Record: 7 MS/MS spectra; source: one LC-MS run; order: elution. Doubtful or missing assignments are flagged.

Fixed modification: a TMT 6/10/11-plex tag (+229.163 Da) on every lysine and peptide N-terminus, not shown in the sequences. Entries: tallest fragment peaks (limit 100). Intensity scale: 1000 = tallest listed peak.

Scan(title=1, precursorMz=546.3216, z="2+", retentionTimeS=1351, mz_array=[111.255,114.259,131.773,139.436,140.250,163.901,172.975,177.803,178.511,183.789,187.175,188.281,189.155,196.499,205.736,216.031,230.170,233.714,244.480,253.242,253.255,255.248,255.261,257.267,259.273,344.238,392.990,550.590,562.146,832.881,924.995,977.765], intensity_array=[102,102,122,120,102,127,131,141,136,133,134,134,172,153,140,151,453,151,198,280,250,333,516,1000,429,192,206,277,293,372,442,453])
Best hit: no confident match

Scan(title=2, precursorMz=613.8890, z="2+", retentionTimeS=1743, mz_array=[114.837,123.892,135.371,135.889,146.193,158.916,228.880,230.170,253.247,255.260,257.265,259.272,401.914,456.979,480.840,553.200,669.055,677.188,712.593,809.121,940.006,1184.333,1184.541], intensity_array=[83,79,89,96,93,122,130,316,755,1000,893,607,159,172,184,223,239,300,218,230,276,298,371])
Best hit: no peptide assigned

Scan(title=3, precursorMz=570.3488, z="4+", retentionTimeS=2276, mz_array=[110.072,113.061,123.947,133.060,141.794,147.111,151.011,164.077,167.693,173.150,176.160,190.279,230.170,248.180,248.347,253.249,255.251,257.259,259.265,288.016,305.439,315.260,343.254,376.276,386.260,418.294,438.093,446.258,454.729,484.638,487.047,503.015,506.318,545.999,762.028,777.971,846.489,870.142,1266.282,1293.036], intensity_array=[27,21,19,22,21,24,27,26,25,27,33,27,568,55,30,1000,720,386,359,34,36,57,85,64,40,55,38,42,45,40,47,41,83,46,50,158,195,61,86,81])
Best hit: unknown

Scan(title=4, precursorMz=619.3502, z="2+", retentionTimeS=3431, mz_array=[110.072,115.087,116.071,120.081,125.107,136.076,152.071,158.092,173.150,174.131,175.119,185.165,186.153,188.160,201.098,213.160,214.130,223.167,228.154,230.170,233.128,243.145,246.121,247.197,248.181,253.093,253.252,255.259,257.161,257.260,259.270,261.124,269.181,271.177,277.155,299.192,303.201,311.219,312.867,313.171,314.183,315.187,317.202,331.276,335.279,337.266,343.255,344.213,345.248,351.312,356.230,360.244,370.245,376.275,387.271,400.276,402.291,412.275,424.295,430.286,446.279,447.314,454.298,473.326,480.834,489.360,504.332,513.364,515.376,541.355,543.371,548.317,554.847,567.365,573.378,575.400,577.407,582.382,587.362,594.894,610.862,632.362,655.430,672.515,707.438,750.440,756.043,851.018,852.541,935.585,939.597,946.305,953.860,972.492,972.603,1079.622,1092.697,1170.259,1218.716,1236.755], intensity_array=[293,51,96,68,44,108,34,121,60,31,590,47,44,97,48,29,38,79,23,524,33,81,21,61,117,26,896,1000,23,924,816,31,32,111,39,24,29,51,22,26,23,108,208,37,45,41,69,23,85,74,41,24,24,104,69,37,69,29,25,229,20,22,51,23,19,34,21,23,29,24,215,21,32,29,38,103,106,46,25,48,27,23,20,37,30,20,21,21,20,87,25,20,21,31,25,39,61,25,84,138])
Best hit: no reliable match

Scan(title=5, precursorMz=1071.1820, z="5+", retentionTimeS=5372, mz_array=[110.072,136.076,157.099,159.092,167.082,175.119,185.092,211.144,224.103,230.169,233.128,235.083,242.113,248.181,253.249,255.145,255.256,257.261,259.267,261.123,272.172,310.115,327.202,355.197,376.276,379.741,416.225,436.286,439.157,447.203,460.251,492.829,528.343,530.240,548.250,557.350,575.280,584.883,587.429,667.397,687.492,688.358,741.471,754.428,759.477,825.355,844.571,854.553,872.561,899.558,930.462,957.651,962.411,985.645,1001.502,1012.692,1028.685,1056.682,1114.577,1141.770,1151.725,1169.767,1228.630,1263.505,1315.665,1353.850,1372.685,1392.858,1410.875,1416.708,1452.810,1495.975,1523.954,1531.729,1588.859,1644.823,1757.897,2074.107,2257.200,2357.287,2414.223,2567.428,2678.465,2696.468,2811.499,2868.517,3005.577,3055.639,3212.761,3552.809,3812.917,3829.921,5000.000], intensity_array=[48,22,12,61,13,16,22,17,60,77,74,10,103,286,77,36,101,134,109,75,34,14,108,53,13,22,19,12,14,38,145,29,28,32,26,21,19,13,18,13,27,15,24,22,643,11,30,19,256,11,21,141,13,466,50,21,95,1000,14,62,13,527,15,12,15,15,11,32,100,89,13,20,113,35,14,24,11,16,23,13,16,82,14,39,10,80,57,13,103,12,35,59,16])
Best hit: no confident match

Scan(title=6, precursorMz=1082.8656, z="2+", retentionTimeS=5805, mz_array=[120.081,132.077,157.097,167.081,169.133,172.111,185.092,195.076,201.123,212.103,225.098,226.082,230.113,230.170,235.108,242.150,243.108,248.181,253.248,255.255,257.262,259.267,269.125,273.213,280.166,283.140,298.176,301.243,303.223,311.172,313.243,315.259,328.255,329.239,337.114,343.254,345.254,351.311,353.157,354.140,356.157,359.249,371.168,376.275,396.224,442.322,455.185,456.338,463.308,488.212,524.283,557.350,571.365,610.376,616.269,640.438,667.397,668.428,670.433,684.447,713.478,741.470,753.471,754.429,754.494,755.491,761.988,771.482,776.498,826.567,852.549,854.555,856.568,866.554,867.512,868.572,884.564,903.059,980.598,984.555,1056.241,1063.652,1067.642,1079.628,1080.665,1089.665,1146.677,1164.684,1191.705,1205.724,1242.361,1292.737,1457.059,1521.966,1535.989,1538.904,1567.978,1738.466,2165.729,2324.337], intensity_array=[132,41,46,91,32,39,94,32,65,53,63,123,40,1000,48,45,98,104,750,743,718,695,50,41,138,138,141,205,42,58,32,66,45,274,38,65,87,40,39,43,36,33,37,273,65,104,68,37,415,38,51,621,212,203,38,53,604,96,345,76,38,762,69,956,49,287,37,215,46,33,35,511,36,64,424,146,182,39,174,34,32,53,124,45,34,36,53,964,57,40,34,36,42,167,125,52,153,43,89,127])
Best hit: unassigned

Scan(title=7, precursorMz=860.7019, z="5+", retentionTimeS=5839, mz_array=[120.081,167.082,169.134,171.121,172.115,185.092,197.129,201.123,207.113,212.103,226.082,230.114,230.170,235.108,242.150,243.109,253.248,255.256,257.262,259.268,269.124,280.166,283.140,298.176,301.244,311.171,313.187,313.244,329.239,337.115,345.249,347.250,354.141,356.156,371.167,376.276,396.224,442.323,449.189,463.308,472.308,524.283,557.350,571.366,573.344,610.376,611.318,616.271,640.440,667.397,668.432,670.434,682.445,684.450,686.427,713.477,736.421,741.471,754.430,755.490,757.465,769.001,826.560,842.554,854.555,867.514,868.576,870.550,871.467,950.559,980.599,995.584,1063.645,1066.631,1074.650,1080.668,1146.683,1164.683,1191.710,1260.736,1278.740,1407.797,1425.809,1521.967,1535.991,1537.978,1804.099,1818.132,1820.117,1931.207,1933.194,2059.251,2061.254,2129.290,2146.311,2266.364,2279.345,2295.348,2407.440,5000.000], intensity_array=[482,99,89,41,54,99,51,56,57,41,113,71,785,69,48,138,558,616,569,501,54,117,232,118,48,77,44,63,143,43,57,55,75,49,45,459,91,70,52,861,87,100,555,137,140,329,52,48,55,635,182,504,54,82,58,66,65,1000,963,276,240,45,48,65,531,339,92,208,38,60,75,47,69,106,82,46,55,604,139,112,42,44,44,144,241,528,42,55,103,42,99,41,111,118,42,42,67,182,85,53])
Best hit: unknown

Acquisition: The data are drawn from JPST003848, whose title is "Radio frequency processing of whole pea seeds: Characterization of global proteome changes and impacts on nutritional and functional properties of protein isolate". Organism: Lathyrus oleraceus subsp. oleraceus. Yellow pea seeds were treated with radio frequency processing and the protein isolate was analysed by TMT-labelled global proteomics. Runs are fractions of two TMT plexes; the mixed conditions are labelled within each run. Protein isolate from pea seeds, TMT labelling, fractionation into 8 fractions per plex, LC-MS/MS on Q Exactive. Sample conditions: material: seed protein isolate. Digestion was done with trypsin. Spectrometer: Q Exactive.